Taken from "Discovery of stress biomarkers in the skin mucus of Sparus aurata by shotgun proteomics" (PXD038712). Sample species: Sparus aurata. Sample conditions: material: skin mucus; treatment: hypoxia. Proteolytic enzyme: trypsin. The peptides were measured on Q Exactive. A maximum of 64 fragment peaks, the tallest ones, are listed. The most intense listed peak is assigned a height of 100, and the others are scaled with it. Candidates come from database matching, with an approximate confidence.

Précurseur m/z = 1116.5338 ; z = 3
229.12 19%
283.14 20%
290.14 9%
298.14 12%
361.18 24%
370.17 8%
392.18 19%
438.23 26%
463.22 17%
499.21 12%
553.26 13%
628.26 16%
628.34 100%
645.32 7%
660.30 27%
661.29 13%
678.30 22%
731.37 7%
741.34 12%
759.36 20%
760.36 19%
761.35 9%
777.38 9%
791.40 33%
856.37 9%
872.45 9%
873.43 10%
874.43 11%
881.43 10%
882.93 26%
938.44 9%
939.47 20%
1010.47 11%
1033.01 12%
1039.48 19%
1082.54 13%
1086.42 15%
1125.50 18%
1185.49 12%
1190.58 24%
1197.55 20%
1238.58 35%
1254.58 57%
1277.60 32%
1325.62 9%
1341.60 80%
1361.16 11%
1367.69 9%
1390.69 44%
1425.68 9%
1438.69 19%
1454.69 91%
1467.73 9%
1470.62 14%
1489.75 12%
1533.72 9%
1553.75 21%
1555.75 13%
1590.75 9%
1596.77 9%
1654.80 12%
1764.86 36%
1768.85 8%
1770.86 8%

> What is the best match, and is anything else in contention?
PANSEELDDDVVADLPAETKLDESQIDSGFK
Probability: 0.90

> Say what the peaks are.
283.14 = b3, 298.14 = int. PAE, 370.17 = b4, 438.23 = y4, 499.21 = b5, 553.26 = y5, 628.26 = b6, 741.34 = b7, 777.38 = y7-NH3, 856.37 = b8, 881.43 = y8, 882.93 = y16++, 939.47 = y17++, 1010.47 = y9, 1086.42 = b10, 1125.50 = y10, 1185.49 = b11, 1238.58 = y11, 1341.60 = b25++, 1467.73 = y13, 1470.62 = b14, 1596.77 = y14, 1764.86 = y16

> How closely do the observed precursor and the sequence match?
Using the theoretical m/z of 1116.5265, one obtains an error of +6.6 ppm.